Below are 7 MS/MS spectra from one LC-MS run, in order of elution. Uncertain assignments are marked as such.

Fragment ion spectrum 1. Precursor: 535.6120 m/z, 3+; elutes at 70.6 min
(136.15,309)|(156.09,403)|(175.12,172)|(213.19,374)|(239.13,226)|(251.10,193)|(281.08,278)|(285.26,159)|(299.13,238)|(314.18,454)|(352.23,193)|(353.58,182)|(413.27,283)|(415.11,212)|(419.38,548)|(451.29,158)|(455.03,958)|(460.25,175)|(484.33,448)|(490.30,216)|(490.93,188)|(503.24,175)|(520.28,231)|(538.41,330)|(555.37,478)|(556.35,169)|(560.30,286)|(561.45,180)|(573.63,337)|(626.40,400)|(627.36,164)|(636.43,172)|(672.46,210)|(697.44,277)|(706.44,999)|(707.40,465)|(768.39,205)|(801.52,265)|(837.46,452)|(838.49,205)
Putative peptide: THLVSPAMAAAAAVTGH
Assignment confidence: 0.99
Chemical formula: C69H113N21O21S
Monoisotopic mass: 1603.8141 Da
Measured neutral mass: 1603.814 Da
Marked peaks:
ion	m/z
y1 +H	156.09
y2 +G	213.19
y3 +T	314.18
y4 +V	413.27
y5 +A	484.33
y6 +A	555.37
y7 +A	626.40
y8 +A	697.44
y9 +A	768.39
b2 +TH	239.13
b3 +L	352.23
b4 +V	451.29
b5 +S	538.41
b7 +PA	706.44
b8 +M	837.46
b8++	419.38
b9++ +A	455.03
b10++ +A	490.30
b5-H2O	520.28
y6 13C	556.35
b7 13C	707.40
b8 13C	838.49

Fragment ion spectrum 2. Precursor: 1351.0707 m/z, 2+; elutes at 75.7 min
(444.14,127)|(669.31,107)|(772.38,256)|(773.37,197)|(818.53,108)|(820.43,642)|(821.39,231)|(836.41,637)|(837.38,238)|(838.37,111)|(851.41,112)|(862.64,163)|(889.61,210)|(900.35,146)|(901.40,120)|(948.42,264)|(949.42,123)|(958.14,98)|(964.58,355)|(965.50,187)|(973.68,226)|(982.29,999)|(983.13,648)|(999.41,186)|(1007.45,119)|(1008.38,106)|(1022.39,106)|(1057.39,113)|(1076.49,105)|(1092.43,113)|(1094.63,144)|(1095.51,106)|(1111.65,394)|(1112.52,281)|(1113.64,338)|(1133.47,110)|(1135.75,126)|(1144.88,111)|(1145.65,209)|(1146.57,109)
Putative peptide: NVGSFDNNDENVGSGM[+15.9949]VGAPACGDVMK isolated at M+1
Assignment confidence: 0.35
Could also be: NVGSFDNNDENVGSGMVGAPACGDVM[+15.9949]K isolated at M+1 (0.15)
Measured neutral mass: 2700.127 Da (M+1 peak)
Marked peaks (top candidate):
ion	m/z
y8	820.43
y10 +GA	948.42
b10	1092.43
y8 13C	821.39
y10 13C	949.42

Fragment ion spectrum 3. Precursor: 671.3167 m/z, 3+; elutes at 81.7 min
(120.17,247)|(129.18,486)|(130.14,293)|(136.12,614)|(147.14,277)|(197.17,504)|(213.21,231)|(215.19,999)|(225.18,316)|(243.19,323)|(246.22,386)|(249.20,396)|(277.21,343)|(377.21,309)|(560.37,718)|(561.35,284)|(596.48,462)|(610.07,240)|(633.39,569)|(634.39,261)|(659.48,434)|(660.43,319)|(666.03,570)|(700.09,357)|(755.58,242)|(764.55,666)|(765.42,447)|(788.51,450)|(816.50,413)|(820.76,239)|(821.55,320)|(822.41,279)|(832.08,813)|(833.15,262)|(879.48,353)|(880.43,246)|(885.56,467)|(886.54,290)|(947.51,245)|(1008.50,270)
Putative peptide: EIELEDKFENMGAQ[Deamidated]MVK
Assignment confidence: 0.55
Could also be: EIELEDKFEN[Deamidated]MGAQMVK (0.40)
Measured neutral mass: 2010.928 Da
Marked peaks (top candidate):
ion	m/z
y1 +K	147.14
y2 +V	246.22
y3 +M	377.21
y6 +GAQ[Deamidated]	634.39
y7 +M	765.42
y8 +N	879.48
y9 +E	1008.50
y12++ +DKF	700.09
y13++ +E	764.55
y14++ +L	820.76
y15++ +E	885.56
b2 +EI	243.19
y1-H2O	129.18
y13-H2O++	755.58
b2-H2O	225.18
a2	215.19
imm. F	120.17
y8 13C	880.43

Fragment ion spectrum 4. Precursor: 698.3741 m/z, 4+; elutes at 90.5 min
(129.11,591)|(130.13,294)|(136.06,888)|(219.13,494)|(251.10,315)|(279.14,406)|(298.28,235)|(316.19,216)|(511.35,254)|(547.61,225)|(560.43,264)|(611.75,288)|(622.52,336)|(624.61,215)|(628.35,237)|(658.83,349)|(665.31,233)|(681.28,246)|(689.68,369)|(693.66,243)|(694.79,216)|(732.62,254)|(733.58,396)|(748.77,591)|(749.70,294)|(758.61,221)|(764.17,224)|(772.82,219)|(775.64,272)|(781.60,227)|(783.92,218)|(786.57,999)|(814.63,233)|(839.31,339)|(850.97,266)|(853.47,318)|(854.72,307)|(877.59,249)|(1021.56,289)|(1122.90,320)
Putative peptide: not identified
Measured neutral mass: 2789.467 Da

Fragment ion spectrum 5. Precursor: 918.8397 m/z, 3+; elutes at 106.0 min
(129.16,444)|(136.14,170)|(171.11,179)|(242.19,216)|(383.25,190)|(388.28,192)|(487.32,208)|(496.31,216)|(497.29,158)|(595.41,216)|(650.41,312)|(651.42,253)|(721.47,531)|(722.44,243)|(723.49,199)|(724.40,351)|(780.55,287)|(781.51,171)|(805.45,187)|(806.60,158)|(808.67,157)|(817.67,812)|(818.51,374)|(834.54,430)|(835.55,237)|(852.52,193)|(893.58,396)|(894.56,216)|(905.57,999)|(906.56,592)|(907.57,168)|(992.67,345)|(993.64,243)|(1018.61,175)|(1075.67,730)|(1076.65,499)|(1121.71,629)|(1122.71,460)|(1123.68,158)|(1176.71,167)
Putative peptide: GVLKPGVELVEPTSGN[Deamidated]TGIALAYVAAAR
Assignment confidence: 0.85
Chemical formula: C123H204N32O39
Monoisotopic mass: 2753.4963 Da
Measured neutral mass: 2753.497 Da
Marked peaks:
ion	m/z
y4	388.28
y5 +V	487.32
y6 +Y	650.41
y7 +A	721.47
y8 +L	834.54
y9 +A	905.57
y10 +I	1018.61
y11 +G	1075.67
y12 +T	1176.71
y17++	817.67
b8	780.55
b9 +L	893.58
b10 +V	992.67
b11 +E	1121.71
y17-H2O++	808.67
a2	129.16
a3	242.19
imm. Y	136.14
y7 13C	722.44
b8 13C	781.51
y8 13C	835.55
b9 13C	894.56
y9 13C	906.56
b10 13C	993.64
y11 13C	1076.65
b11 13C	1122.71

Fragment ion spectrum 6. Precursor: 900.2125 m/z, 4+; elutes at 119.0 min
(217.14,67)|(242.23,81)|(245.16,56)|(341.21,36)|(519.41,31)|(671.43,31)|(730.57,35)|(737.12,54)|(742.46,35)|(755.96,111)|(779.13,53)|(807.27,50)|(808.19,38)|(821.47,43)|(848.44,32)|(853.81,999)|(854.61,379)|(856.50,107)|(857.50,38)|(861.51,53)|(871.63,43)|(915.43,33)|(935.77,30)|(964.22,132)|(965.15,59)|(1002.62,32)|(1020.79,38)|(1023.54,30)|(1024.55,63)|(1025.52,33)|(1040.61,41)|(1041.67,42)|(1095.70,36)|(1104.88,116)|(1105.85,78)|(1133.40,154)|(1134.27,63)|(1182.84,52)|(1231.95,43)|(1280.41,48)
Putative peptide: LQVAAGMANPSPPVGPALGQQGVNIMEFCK[+42.0470]AFNAK
Assignment confidence: 0.30
Measured neutral mass: 3596.821 Da
Marked peaks:
ion	m/z
y13++	779.13
y15++ +QG	871.63
y17++ +GQ	964.22
y18++ +L	1020.79
y20++ +PA	1104.88
y21++ +G	1133.40
y21+++	755.96
y22++ +V	1182.84
y24+++ +PP	853.81
b2 +LQ	242.23
b3 +V	341.21
b7	671.43
b8 +A	742.46
b9 +N	856.50
b11 +PS	1040.61
y20-H2O++	1095.70
b11-NH3	1023.54
b9 13C	857.50

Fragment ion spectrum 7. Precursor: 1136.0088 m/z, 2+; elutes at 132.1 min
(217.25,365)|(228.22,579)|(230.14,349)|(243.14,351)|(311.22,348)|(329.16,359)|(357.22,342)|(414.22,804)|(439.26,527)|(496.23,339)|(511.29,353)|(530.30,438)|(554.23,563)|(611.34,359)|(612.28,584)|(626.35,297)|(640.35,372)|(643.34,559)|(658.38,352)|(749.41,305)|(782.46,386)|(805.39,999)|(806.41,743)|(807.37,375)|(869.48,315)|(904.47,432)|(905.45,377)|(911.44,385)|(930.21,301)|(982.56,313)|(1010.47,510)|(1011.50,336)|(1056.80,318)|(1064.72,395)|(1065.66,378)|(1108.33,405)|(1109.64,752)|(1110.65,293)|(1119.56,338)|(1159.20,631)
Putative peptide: [Formyl]-VNDGPFADFNGVVEEVDYEK
Assignment confidence: 0.90
Chemical formula: C101H143N23O37
Monoisotopic mass: 2270.0015 Da
Measured neutral mass: 2270.003 Da
Marked peaks:
ion	m/z
y3 +YEK	439.26
y4 +D	554.23
y6 +EV	782.46
y7 +E	911.44
y8 +V	1010.47
y9 +V	1109.64
b3 +[Formyl]-VND	357.22
b4 +G	414.22
b5 +P	511.29
b6 +F	658.38
b6-H2O	640.35
a3	329.16
y8 13C	1011.50
y9 13C	1110.65

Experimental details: Digestion of the proteins employed trypsin. Instrument: Orbitrap Fusion; fragmentation: HCD. Low-resolution MS/MS; allow 0.5 m/z on fragment masses.